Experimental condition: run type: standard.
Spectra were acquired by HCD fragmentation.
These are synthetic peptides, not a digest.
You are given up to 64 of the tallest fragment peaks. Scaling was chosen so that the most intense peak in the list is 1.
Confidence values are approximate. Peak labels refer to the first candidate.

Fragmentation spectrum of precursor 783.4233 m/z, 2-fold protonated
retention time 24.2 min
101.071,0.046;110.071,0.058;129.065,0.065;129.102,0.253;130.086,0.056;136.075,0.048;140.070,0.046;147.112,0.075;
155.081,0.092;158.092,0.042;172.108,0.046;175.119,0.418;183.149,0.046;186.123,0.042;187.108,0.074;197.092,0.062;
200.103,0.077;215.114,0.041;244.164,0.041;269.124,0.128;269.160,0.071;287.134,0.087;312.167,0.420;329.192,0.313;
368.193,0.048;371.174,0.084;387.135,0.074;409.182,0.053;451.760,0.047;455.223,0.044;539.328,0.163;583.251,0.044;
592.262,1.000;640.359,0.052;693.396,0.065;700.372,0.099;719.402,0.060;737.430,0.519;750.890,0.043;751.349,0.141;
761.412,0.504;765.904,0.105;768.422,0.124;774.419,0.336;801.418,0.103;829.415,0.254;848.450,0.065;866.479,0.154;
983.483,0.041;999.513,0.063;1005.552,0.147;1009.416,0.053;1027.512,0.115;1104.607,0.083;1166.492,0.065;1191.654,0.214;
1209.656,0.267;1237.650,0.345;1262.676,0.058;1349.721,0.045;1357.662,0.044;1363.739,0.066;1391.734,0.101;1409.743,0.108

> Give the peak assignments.
101.071 is a2, 129.065 is b2, 155.081 is int(PG), 158.092 is y1-NH3, 172.108 is a3, 175.119 is y1, 187.108 is int(SV), 200.103 is b3, 215.114 is y2-NH3, 269.124 is b4-H2O, 287.134 is b4, 312.167 is y3-NH3, 329.192 is y3, 455.223 is b10-NH3++, 539.328 is y5, 640.359 is y12++, 700.372 is b8, 719.402 is y14++, 737.430 is y7, 774.419 is prec-H2O++, 801.418 is a9, 829.415 is b9, 848.450 is y8-H2O, 866.479 is y8, 1005.552 is y9-NH3, 1027.512 is b11, 1104.607 is y10-NH3, 1191.654 is y11-NH3, 1209.656 is a13, 1237.650 is b13, 1262.676 is y12-NH3, 1349.721 is y13-NH3, 1363.739 is a15, 1391.734 is b15

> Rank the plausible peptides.
GAASASVREPTPLPGR
ID confidence: very strong, 99%